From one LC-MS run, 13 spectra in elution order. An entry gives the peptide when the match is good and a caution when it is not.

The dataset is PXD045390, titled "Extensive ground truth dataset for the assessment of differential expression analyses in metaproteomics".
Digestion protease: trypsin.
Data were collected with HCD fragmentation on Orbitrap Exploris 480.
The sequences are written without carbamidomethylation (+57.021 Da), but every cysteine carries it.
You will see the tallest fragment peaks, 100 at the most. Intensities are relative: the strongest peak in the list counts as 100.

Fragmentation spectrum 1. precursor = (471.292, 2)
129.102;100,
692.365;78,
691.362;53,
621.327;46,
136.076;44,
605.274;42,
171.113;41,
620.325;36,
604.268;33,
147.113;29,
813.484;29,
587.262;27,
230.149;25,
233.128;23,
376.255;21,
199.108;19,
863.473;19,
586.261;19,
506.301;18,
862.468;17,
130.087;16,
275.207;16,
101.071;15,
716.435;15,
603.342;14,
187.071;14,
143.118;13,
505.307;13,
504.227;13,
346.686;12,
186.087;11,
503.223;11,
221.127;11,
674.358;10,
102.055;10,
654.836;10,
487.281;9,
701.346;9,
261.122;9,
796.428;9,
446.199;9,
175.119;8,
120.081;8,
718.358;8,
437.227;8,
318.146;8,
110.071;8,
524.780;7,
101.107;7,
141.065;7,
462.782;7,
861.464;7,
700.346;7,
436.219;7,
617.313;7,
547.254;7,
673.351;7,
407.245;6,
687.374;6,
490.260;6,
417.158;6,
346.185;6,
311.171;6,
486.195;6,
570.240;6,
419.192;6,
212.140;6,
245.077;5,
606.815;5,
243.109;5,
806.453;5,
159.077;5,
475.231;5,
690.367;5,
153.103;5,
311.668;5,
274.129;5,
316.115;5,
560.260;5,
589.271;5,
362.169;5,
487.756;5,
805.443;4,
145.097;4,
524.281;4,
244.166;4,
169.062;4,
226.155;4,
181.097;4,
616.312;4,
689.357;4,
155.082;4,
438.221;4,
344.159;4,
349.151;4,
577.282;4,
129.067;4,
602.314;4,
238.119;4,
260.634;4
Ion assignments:
101.107  a1+
175.119  y1+
226.155  b2+
407.245  y7++
462.782  precursor-NH3++
490.260  y4+
603.342  y5+
716.435  y6+
813.484  y7+
Match: KPLLVTDR
Estimated probability: 0.90
Modifications: none | Bond coverage: 5 of 7 | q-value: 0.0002 | Order not fixed by the main ion series: V5-D7
Likely also present: TPYGQGLADETKK, 3+, precursor 469.91. Ions: y1+ 147.113, b2+ 199.108, y2+ 275.207, b3+ 362.169, y3+ 376.255, b4+ 419.192, b5+ 547.254, y5+ 620.325, y6+ 691.362, y8+ 861.464

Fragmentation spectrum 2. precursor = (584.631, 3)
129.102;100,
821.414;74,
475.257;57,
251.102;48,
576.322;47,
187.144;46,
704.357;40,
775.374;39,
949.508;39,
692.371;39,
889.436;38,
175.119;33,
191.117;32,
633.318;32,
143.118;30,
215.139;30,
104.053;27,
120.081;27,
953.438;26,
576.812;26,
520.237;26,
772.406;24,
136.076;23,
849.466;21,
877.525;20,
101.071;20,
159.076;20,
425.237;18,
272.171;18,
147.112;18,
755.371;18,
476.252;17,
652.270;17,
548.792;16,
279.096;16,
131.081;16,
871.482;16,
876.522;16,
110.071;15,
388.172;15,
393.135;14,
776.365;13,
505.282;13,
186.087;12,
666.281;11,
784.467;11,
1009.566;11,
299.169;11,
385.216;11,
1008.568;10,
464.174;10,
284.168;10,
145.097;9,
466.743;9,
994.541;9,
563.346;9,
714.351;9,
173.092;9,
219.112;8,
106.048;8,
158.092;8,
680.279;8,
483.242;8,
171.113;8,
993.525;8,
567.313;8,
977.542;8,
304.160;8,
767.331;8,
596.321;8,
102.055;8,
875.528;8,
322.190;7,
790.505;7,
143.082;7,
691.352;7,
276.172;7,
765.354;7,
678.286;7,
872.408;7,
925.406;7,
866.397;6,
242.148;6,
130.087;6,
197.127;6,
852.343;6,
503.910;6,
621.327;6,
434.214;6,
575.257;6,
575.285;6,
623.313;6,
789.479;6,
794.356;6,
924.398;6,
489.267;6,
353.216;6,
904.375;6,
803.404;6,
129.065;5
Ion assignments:
101.071  a2+
102.055  E immonium
104.053  M immonium
110.071  H immonium
129.065  b2+
158.092  y1-NH3+
175.119  y1+
242.148  b3+
388.172  y7++
434.214  y4+
489.267  b9++
621.327  b6+
678.286  y6+
691.352  y12++
803.404  y14-H2O++
904.375  y8+
977.542  b9+
Match: AGIEHIKVEPDEAGMR
Estimated probability: 0.90
Modifications: none | Bond coverage: 9 of 15 | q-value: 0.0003 | Order not fixed by the main ion series: A1-G2, H5-I6, K7-V8, D11-E12, A13-M15
Likely also present: DYNAALSEER, 2+, precursor 584.27. Ions: b2+ 279.096, y2+ 304.160, b4+ 464.174, y4+ 520.237, y5+ 633.318, y6+ 704.357, y8+ 889.436

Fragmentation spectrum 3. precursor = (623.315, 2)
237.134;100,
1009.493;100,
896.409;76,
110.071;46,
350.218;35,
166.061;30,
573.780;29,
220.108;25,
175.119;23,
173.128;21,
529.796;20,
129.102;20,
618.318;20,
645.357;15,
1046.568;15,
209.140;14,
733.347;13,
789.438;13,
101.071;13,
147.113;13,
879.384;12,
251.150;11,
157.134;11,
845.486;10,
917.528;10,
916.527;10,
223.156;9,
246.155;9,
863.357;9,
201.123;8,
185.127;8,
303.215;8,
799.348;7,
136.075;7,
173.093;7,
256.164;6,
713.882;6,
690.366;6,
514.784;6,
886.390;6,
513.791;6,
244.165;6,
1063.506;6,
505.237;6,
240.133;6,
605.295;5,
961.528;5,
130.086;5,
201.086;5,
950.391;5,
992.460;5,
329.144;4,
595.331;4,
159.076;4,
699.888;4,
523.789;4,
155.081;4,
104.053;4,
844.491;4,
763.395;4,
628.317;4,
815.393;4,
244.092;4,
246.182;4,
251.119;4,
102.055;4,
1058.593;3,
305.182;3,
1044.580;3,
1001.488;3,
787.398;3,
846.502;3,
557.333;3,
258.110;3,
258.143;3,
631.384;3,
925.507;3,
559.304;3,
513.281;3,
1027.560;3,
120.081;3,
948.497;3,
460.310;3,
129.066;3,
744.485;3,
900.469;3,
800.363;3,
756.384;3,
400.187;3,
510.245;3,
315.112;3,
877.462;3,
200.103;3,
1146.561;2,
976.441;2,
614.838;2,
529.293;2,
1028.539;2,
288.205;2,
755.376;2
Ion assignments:
101.071  Q immonium
110.071  H immonium
136.075  Y immonium
173.128  int. LS-CO
175.119  y1+
201.123  int. LS
209.140  a2+
223.156  int. HI-CO
237.134  b2+
244.092  int. QD
251.150  int. HI
350.218  b3+
505.237  y4+
513.281  b4+
573.780  y9++
618.318  y5+
733.347  y6+
879.384  y7-NH3+
896.409  y7+
992.460  y8-NH3+
1009.493  y8+
1146.561  y9+
Match: VHIYDLSQDR
Estimated probability: 0.99
Modifications: none | Bond coverage: 7 of 9 | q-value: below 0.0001 | Order not fixed by the main ion series: S7-D9

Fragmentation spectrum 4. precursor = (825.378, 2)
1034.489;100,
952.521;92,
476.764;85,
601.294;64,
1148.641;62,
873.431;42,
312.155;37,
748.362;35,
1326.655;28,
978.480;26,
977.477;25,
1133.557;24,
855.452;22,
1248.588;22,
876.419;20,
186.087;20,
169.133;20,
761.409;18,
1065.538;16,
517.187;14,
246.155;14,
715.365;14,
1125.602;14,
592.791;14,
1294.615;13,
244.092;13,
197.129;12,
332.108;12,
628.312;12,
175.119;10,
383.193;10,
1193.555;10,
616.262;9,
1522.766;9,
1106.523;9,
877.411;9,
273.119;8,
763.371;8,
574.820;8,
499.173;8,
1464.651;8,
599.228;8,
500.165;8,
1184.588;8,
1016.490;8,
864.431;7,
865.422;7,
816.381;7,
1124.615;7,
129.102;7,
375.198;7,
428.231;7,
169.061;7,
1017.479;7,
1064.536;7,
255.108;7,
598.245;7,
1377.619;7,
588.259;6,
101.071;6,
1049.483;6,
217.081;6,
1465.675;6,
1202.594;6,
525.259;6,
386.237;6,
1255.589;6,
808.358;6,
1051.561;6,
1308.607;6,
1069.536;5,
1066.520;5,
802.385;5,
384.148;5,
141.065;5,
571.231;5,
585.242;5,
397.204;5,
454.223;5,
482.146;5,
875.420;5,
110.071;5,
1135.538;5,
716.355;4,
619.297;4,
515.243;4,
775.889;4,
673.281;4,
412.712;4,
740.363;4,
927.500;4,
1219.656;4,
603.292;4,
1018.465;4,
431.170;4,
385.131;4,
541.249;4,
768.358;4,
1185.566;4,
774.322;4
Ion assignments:
101.071  Q immonium
169.061  b2-NH3+
175.119  y1+
186.087  b2+
246.155  y2+
255.108  b3-H2O+
273.119  b3+
332.108  int. SED
375.198  y3+
384.148  b4-H2O+
385.131  b4-NH3+
499.173  b5-H2O+
500.165  b5-NH3+
517.187  b5+
588.259  a6+
598.245  b6-H2O+
599.228  b6-NH3+
601.294  y5+
616.262  b6+
673.281  b7+
748.362  y6+
774.322  b8+
876.419  y7+
977.477  y8+
978.480  y8+ M+1
1034.489  y9+
1133.557  y10+
1248.588  y11+
1377.619  y12+
1464.651  y13+
Match: ANSEDVGTQFPEEAR
Estimated probability: 0.99
Modifications: none | Bond coverage: 12 of 14 | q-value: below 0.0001 | Order not fixed by the main ion series: A1-N2, P11-E12

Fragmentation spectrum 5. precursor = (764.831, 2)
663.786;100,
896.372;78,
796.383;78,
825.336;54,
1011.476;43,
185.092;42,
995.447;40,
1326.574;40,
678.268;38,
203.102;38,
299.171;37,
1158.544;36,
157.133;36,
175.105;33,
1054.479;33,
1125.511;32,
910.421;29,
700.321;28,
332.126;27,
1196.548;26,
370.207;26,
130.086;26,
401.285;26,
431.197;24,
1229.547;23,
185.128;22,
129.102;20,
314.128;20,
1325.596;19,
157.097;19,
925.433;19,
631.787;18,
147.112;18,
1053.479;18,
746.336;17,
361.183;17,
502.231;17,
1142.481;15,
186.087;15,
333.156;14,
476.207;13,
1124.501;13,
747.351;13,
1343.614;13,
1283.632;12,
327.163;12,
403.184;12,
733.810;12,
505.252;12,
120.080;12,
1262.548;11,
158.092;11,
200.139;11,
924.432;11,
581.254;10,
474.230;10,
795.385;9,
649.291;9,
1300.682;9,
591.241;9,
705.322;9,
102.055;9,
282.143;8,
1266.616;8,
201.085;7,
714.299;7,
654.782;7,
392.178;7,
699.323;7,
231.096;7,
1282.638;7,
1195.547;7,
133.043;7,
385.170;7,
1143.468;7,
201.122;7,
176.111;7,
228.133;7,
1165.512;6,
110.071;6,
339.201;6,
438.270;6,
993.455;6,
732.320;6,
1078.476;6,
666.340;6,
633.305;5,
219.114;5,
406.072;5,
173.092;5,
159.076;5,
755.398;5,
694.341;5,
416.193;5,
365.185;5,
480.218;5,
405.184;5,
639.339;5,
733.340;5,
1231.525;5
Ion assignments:
102.055  E immonium
120.080  F immonium
158.092  y1-NH3+
175.105  a2+
185.092  b2-H2O+
203.102  b2+
282.143  b3-H2O+
332.126  int. PSM(+15.99)
361.183  y3+
431.197  int. PSM(+15.99)V
476.207  y4+
502.231  int. PSM(+15.99)VA
591.241  y5+
631.787  y12-CH4SO++
654.782  y12-H2O++
663.786  y12++
678.268  y6+
714.299  y13++
825.336  y7+
896.372  y8+
995.447  y9+
1078.476  y10-CH4SO+
1142.481  y10+
1165.512  y11-CH4SO+
1326.574  y12+
Match: TTPSM(+15.99)VAFSDDGER
Estimated probability: 0.99
Modifications: oxidation on M5 | Bond coverage: 10 of 13 | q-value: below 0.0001 | Order not fixed by the main ion series: P3-S4, G12-R14
Likely also present: AINAFTNPSTNSYK, 2+, precursor 764.38. Ions: y1+ 147.112, b2+ 185.128, b3+ 299.171, b4+ 370.207, y7+ 796.383, y8+ 910.421, y9+ 1011.476, y10+ 1158.544, y12+ 1343.614

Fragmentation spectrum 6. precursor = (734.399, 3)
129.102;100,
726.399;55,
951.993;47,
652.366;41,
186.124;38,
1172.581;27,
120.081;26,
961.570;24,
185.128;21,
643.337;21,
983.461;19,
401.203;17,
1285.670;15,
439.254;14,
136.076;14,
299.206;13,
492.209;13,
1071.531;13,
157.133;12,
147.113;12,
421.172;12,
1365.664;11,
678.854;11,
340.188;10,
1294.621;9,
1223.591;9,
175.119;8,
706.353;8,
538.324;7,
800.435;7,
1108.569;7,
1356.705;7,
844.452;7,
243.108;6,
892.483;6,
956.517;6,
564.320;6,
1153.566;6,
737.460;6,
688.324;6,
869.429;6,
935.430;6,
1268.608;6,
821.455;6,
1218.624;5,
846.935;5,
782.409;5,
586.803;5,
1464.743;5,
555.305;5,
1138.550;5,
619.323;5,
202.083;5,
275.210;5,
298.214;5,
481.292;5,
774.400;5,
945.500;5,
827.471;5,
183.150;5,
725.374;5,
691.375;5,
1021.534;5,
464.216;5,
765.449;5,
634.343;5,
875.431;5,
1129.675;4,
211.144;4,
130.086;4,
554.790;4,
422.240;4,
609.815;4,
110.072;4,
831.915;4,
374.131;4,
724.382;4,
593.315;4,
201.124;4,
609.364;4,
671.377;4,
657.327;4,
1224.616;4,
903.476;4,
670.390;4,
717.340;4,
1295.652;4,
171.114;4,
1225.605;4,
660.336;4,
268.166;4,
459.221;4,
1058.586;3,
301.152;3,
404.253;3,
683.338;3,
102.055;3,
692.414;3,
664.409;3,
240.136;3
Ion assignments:
102.055  E immonium
120.081  F immonium
129.102  y1-H2O+
130.086  y1-NH3+
147.113  y1+
171.114  b2+
201.124  y2-NH3+
299.206  b3+
340.188  int. PLE
422.240  y4+
439.254  int. PLEV
481.292  b10-NH3++
538.324  int. PLEVV
554.790  y11++
564.320  y6+
609.364  int. PLEVVA
683.338  y14++
692.414  y7+
737.460  b7+
782.409  y16++
821.455  y8+
846.935  y17++
892.483  y9+
903.476  y18++
951.993  y19++
961.570  b10-NH3+
1021.534  y10+
1108.569  y11+
1223.591  y12+
1294.621  y13+
1365.664  y14+
1464.743  y15+
Match: LGKPLEVVAADSEAEKAAFGAK
Estimated probability: 0.99
Modifications: none | Bond coverage: 17 of 21 | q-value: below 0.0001 | Order not fixed by the main ion series: L1-G2, F19-A21
Likely also present: NSDGINYSMLAER, 2+, precursor 735.34. Ions: y1+ 175.119, b2+ 202.083, b4+ 374.131, y5+ 619.323, y8+ 983.461, y10+ 1153.566

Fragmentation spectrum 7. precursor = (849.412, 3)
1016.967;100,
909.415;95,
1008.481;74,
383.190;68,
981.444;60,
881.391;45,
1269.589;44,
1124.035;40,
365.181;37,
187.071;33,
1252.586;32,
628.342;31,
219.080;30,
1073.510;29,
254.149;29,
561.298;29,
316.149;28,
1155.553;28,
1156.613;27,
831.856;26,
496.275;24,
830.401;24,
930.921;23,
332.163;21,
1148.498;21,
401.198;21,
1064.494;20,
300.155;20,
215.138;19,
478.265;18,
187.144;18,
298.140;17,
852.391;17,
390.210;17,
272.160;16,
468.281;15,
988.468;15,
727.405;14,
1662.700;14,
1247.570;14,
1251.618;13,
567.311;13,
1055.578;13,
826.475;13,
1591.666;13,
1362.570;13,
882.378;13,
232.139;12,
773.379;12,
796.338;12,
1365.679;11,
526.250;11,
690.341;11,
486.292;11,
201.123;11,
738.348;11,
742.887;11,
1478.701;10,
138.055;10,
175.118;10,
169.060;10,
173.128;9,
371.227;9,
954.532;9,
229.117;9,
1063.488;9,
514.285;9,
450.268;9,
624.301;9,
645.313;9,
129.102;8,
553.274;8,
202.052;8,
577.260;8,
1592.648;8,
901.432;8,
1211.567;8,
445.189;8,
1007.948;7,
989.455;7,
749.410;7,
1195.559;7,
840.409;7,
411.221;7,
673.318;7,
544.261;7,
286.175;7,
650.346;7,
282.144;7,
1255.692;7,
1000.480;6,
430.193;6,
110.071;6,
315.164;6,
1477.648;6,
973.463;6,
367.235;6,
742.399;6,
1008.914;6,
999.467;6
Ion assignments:
129.102  y1-H2O+
169.060  b2-H2O+
173.128  int. TV-CO
187.071  b2+
187.144  int. IT-CO
201.123  int. TV
215.138  int. IT
272.160  a3+
282.144  b3-H2O+
286.175  int. TIA
300.155  b3+
371.227  int. ATVV
383.190  b4-H2O+
401.198  b4+
486.292  a5+
496.275  b5-H2O+
514.285  b5+
561.298  y4+
567.311  b6-H2O+
773.379  y6+
796.338  y14++
830.401  y7+
831.856  y15++
881.391  y16++
901.432  y8+
930.921  y17++
981.444  y18++
988.468  y9+
1016.967  y19++
1064.494  y20-H2O++
1073.510  y20++
1124.035  y21++
1148.498  y10+
1247.570  y11+
1591.666  y14+
1662.700  y15+
Match: EGITIATVVANDDVCSAGPDEREK
Estimated probability: 0.90
Modifications: only the fixed ones | Bond coverage: 16 of 23 | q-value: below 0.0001 | Order not fixed by the main ion series: E1-G2, N11-D13, P19-D20, E21-K24
Likely also present: IDSINFVGNNAYSAGR, 2+, precursor 849.42. Ions: y1+ 175.118, b2+ 229.117, y2+ 232.139, b3+ 316.149, y4+ 390.210, y5+ 553.274, b6+ 690.341, y7+ 738.348, y8+ 852.391, y9+ 909.415, y10+ 1008.481, y11+ 1155.553, y12+ 1269.589

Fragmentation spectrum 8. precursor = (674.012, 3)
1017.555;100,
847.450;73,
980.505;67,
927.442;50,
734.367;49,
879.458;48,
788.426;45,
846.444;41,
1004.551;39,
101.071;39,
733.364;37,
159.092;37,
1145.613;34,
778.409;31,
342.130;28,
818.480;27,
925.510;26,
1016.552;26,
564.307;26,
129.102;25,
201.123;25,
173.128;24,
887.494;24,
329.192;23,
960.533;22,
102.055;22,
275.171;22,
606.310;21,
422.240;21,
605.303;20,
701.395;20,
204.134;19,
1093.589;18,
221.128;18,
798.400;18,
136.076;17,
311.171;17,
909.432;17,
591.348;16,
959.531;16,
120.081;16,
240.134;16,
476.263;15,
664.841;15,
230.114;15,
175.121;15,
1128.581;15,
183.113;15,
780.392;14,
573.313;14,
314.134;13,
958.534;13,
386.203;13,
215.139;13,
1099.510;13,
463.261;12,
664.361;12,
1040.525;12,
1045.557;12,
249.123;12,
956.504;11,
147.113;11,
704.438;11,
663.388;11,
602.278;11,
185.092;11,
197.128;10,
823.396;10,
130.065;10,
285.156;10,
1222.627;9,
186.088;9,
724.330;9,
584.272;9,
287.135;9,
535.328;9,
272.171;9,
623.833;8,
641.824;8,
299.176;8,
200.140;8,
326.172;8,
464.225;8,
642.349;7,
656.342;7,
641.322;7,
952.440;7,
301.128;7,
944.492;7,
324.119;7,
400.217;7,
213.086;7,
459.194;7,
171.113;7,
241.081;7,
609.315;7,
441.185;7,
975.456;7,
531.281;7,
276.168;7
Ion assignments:
101.071  Q immonium
102.055  a1+
120.081  F immonium
129.102  y1-H2O+
147.113  y1+
204.134  y2+
240.134  b2-H2O+
275.171  y3+
326.172  int. PVE
422.240  y4+
464.225  b9++
535.328  y5+
584.272  b6-H2O+
602.278  b6+
663.388  y6+
778.409  y7+
780.392  b8-H2O+
798.400  b8+
879.458  y8+
909.432  b9-H2O+
927.442  b9+
980.505  y9+
1040.525  b10+
1093.589  y10+
1222.627  y11+
Match: EKTADGPVEITTDQLFAGK
Estimated probability: 0.99
Modifications: none | Bond coverage: 12 of 18 | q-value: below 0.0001 | Order not fixed by the main ion series: E1-G6, P7-V8
Likely also present: VTQGLLQEFGPR, 2+, precursor 672.87. Ions: y1+ 175.121, b2+ 201.123, y2+ 272.171, y3+ 329.192, b4+ 386.203, y4+ 476.263, y5+ 605.303, y6+ 733.364, y7+ 846.444, y8+ 959.531, y9+ 1016.552

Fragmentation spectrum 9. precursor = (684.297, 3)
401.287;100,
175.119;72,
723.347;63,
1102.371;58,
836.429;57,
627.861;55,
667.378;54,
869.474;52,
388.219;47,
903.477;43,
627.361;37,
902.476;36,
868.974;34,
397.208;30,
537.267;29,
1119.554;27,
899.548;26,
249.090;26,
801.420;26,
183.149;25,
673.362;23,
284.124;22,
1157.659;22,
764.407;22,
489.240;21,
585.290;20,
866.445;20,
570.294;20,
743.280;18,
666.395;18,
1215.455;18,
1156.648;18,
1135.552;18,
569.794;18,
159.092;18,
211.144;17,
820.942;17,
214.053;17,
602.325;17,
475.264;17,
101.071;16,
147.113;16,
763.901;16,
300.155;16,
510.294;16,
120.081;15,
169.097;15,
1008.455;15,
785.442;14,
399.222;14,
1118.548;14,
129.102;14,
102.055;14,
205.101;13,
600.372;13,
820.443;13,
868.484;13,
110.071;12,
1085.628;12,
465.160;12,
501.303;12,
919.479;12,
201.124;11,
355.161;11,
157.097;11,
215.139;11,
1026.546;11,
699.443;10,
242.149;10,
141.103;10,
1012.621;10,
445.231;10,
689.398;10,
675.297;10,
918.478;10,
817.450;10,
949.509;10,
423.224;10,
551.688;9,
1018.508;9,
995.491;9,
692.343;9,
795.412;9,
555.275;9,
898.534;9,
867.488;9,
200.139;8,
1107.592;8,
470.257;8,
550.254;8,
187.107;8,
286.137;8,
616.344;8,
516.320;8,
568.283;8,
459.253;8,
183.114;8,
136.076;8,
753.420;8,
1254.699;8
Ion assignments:
102.055  E immonium
110.071  H immonium
120.081  F immonium
129.102  y1-H2O+
147.113  y1+
159.092  W immonium
423.224  y3+
475.264  y7++
537.267  y4+
551.688  b11++
723.347  y5+
743.280  b8+
836.429  y6+
949.509  y7+
1102.371  b11+
1215.455  b12+
Match: SHGMTGGDEDDILWNFEK
Estimated probability: 0.90
Modifications: none | Bond coverage: 7 of 17 | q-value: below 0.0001 | Order not fixed by the main ion series: S1-D8, E9-D11, F16-E17
Likely also present: IPADASLVVLPGSK, 2+, precursor 683.90. Ions: b2+ 211.144, y4+ 388.219, b4+ 397.208, y5+ 501.303, b6+ 555.275, y6+ 600.372, y7+ 699.443, y11+ 1085.628

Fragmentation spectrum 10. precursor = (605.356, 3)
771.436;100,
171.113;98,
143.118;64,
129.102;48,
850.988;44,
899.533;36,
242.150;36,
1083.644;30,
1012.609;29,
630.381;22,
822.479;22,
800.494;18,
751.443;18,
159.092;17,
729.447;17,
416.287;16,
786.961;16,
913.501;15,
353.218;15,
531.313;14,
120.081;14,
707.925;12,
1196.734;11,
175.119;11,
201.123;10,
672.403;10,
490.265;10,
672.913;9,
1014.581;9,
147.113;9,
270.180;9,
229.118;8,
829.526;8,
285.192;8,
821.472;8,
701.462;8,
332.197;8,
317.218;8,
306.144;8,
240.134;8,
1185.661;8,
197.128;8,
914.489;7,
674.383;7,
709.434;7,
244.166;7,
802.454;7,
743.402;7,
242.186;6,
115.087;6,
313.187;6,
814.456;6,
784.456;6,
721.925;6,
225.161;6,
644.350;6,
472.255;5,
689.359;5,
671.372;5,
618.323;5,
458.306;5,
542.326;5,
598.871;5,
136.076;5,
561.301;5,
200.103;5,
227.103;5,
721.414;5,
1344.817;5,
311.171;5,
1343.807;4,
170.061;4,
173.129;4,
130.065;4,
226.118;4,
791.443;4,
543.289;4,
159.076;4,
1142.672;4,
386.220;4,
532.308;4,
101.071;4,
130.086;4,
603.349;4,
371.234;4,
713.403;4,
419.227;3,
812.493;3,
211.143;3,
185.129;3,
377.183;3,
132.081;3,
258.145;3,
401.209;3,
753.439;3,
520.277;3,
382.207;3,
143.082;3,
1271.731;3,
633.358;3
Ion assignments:
115.087  int. AA-CO
120.081  F immonium
143.082  int. AA
143.118  a2+
159.076  int. AS
171.113  b2+
175.119  y1+
185.129  int. LA
200.103  int. GAA
201.123  int. EV-CO
229.118  int. EV
242.150  b3+
242.186  int. LK
285.192  a4+
306.144  int. SAF
313.187  b4+
332.197  int. AFL
377.183  int. ASAF
382.207  b5-H2O+
386.220  y7++
419.227  int. SAFL
458.306  y4+
542.326  y10++
598.871  y11++
618.323  b7+
672.403  y12++
674.383  y6+
707.925  y13++
713.403  b8-H2O+
751.443  y14++
771.436  y7+
786.961  y15++
802.454  b9+
822.479  y16++
850.988  y17++
899.533  y8+
1012.609  y9+
1083.644  y10+
1196.734  y11+
1343.807  y12+
1344.817  y12+ M+1
Match: LGAASAFLALKPSEVALR
Estimated probability: 0.99
Modifications: none | Bond coverage: 14 of 17 | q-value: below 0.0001 | Order not fixed by the main ion series: S13-E14, V15-L17
Likely also present: GIVTGIEKDVAVVDVGLK, 3+, precursor 604.69. Ions: y1+ 147.113, b3+ 270.180, y3+ 317.218, y4+ 416.287, y5+ 531.313, y6+ 630.381, y7+ 729.447, b9+ 913.501, y10+ 1014.581, y11+ 1142.672

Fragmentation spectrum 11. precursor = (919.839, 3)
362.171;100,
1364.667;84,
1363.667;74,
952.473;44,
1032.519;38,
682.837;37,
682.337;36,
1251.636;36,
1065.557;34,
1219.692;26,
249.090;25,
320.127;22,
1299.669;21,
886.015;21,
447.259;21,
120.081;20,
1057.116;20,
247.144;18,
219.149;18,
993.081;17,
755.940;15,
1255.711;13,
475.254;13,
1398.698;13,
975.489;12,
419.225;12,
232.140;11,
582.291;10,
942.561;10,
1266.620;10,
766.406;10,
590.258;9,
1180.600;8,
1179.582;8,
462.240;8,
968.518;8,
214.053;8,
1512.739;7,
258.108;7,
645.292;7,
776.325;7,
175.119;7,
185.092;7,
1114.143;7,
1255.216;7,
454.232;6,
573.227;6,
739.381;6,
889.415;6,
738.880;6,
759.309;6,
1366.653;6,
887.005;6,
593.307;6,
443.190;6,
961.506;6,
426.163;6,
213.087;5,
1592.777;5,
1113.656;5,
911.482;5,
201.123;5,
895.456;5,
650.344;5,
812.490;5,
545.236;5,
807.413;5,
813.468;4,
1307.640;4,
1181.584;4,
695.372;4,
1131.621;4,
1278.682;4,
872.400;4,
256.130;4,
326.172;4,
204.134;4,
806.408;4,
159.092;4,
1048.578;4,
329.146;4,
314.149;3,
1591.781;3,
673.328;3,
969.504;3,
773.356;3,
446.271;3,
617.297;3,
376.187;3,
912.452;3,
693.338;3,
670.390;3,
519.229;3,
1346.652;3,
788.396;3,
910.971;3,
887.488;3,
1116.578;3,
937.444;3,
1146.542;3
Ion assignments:
120.081  F immonium
175.119  y1+
185.092  b2-CH4SO+
249.090  b2+
256.130  b3-CH4SO+
320.127  b3+
617.297  a6+
645.292  b6+
755.940  y15++
773.356  b7+
812.490  y16++
813.468  y23+++
886.015  y17++
942.561  y18++
993.081  y19++
1057.116  y20++
1113.656  y10+
1219.692  y23++
1255.216  y24++
1255.711  y24++ M+1
1398.698  b13-NH3+
Match: TM(+15.99)APDIQTIFLPAGTASRPITATLVR
Estimated probability: 0.60
Alternative assignments: TM(+15.99)APDLQTIFLPAGTASRPITATLVR (confidence 0.30)
Leucine and isoleucine cannot be told apart here.
Likely also present: FVDLPSFGGPEVM(+15.99)TIGR, 2+, precursor 919.47. Ions: y2+ 232.140, b2+ 247.144, b3+ 362.171, y4+ 446.271, b4+ 475.254, y5+ 593.307, b7+ 806.408, y9+ 975.489, y10+ 1032.519, b11+ 1146.542, y11+ 1179.582, y12+ 1266.620, y13+ 1363.667, y15+ 1591.781

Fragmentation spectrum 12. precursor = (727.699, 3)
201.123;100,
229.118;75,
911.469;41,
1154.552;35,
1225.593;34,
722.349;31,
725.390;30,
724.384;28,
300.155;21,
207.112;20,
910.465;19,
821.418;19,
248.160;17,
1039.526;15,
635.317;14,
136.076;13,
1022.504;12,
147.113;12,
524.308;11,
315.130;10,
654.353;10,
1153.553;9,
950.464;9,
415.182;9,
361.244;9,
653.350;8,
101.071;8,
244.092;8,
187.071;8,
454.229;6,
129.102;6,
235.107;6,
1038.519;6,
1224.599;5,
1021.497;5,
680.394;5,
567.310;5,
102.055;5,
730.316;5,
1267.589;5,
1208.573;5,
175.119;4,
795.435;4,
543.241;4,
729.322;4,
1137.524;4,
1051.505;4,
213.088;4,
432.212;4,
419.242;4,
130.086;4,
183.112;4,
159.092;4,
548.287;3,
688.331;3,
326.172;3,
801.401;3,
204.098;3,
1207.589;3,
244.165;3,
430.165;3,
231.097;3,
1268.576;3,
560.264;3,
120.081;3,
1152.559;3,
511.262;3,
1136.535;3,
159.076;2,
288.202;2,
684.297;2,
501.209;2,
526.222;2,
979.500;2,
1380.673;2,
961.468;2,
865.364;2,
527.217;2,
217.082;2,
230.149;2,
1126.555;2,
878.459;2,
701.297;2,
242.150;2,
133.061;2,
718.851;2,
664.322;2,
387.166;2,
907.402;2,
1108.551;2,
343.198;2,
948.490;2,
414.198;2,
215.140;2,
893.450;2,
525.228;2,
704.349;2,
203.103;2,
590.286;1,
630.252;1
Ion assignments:
101.071  Q immonium
102.055  E immonium
136.076  Y immonium
175.119  y1+
207.112  a2+
235.107  b2+
288.202  y2+
419.242  y3+
548.287  y4+
560.264  b5+
635.317  y5+
688.331  b6+
704.349  y6-H2O+
722.349  y6+
801.401  b7+
821.418  y7+
950.464  y8+
1051.505  y9+
1152.559  y10+
1267.589  y11+
1380.673  y12+
Match: AYPDLQLLDTTEVSSEMLR
Estimated probability: 0.99
Modifications: none | Bond coverage: 15 of 18 | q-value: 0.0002 | Order not fixed by the main ion series: A1-Y2, P3-L5
Likely also present: DLADQWAEYLTK, 2+, precursor 726.85. Ions: y1+ 147.113, b2+ 229.118, y2+ 248.160, b3+ 300.155, y3+ 361.244, b4+ 415.182, y4+ 524.308, b5+ 543.241, y5+ 653.350, y6+ 724.384, b6+ 729.322, y7+ 910.465, y8+ 1038.519, y9+ 1153.553

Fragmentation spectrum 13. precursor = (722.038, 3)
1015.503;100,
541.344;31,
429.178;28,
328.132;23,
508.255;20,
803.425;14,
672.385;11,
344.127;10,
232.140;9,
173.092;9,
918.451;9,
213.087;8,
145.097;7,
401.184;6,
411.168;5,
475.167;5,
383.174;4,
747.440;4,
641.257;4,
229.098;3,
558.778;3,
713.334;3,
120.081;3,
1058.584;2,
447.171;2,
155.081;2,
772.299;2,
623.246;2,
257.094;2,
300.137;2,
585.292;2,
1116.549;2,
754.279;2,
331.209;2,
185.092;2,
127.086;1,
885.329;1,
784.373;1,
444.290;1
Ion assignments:
120.081  F immonium
747.440  y7+
1058.584  y10+
Match: SDSGIWEIFAPDVPIGVAYK
Estimated probability: 0.60
Alternative assignments: anything else (confidence 0.40)